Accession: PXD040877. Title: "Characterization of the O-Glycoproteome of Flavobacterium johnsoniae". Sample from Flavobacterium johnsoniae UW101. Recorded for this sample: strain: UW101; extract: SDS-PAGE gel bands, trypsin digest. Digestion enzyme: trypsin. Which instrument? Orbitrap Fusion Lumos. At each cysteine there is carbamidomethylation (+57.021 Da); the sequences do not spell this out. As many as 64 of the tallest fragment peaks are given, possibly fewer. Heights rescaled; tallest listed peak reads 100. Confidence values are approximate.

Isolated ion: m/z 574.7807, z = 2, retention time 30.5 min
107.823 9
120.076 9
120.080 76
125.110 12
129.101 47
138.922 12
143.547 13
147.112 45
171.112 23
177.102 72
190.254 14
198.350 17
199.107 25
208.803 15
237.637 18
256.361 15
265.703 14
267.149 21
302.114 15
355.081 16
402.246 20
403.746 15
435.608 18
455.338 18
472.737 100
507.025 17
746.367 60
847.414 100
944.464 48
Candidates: {"GFPTDNDAALK": "90%"}
Molecular formula: C50H77N13O18
Precursor error: -3.6 ppm
Bond coverage: 4 of 10
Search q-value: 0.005
Protein: Abortive infection protein (Fjoh_4783, A5FAI8)
Taxon: Flavobacterium johnsoniae
Annotation: immonium F (120.080), y1-H2O (129.101), y1 (147.112), int(PT-CO) (171.112), a2 (177.102), int(PT) (199.107), y9++ (472.737), y7 (746.367), y8 (847.414), y9 (944.464)